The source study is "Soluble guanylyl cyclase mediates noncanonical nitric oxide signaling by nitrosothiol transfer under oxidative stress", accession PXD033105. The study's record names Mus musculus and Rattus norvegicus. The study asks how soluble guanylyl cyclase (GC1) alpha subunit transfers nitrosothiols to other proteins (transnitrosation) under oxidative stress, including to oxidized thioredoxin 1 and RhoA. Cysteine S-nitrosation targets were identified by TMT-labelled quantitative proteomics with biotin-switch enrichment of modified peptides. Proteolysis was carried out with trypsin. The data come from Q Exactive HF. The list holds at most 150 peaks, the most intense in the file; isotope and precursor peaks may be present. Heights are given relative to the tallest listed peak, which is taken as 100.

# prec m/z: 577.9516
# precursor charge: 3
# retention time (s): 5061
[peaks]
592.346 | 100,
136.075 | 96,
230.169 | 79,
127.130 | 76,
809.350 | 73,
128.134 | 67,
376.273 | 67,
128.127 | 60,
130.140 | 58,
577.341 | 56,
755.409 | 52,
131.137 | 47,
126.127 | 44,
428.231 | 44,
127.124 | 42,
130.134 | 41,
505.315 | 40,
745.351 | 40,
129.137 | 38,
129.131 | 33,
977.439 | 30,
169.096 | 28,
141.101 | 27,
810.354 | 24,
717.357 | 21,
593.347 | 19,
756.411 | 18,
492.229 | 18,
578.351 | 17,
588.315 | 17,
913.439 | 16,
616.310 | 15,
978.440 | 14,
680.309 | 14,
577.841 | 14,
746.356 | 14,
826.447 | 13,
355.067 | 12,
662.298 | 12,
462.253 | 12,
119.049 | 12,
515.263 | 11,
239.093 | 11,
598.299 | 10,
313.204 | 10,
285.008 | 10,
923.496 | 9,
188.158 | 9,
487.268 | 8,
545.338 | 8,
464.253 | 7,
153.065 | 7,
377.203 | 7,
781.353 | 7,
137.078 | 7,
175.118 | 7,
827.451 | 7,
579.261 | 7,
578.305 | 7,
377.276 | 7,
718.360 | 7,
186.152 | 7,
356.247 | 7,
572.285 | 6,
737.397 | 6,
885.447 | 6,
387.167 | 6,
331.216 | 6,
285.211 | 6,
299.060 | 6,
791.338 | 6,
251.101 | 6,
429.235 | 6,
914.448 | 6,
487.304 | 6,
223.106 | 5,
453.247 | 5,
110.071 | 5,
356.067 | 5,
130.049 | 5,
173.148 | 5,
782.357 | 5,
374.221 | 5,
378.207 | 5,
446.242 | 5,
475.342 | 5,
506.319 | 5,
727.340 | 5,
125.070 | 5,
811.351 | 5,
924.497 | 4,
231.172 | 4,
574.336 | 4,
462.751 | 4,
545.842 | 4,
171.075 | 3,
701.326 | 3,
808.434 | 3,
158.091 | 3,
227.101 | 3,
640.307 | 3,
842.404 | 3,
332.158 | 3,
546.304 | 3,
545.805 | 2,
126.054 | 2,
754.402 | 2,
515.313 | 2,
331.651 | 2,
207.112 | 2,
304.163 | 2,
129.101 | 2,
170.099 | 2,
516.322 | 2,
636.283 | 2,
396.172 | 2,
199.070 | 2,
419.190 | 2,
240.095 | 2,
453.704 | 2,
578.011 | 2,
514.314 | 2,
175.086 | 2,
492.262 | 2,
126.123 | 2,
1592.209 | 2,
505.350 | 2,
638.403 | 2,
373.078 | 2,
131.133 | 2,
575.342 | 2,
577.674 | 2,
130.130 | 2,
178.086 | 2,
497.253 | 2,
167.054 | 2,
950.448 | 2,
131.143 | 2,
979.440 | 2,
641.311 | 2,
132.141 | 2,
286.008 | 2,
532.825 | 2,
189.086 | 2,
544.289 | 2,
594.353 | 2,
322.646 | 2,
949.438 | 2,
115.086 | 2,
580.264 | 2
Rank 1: [+229.1629]-M[+15.9949]DSTEPAYSEK[+229.1629] (99%)
Modifications: a TMT 6/10/11-plex tag on the N-terminus, oxidation on M1 and a TMT 6/10/11-plex tag on K11 | Chemical formula: C68[13C]8H120N14[15N]2O27S | Calculated monoisotopic mass: 1730.8439 Da | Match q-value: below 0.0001 | Observed mass: 1730.833 Da | Residues the ladder does not order: S3-T4
Assigned peaks: reporter at 126.12 | reporter at 126.13 | reporter at 127.12 | reporter at 127.13 | reporter at 128.13 | reporter at 128.13 | reporter at 129.13 | reporter at 129.14 | reporter at 130.13 | reporter at 130.13 | reporter at 130.14 | reporter at 131.13 | reporter at 131.14 | reporter at 131.14 | reporter M+1 at 132.14 | immonium Y at 136.08 | immonium Y M+1 at 137.08 | int PA-CO at 141.10 | int PA at 169.10 | int PA M+1 at 170.10 | int ST-H2O at 171.08 | int ST at 189.09 | int YS-CO at 223.11 | int EP at 227.10 | tag ion at 230.17 | tag ion M+1 at 231.17 | int YS at 251.10 | int PAY at 332.16 | y(1) at 376.27 | b(1) at 377.20 | y(1) M+1 at 377.28 | int PAYS at 419.19 | b(2)-CH4SO at 428.23 | b(2)-CH4SO M+1 at 429.24 | y(6)-H2O^2 at 453.25 | y(6)^2 at 462.25 | y(6)^2 M+1 at 462.75 | y(2)-H2O at 487.30 | b(2) at 492.23 | y(2) at 505.32 | y(2) M+1 at 506.32 | b(3)-CH4SO at 515.26 | y(3)-H2O at 574.34 | y(3)-H2O M+1 at 575.34 | y(3) at 592.35 | y(3) M+1 at 593.35 | y(3) M+2 at 594.35 | b(4)-CH4SO at 616.31 | b(4)-H2O at 662.30 | b(4) at 680.31 | y(4)-H2O at 737.40 | b(5)-CH4SO at 745.35 | b(5)-CH4SO M+1 at 746.36 | y(4) at 755.41 | y(4) M+1 at 756.41 | a(5) at 781.35 | a(5) M+1 at 782.36 | b(5)-H2O at 791.34 | y(5)-H2O at 808.43 | b(5) at 809.35 | b(5) M+1 at 810.35 | b(5) M+2 at 811.35 | y(5) at 826.45 | y(5) M+1 at 827.45 | b(6)-CH4SO at 842.40 | b(7)-CH4SO at 913.44 | b(7)-CH4SO M+1 at 914.45 | y(6) at 923.50 | y(6) M+1 at 924.50 | a(7) at 949.44 | a(7) M+1 at 950.45 | b(7) at 977.44 | b(7) M+1 at 978.44 | b(7) M+2 at 979.44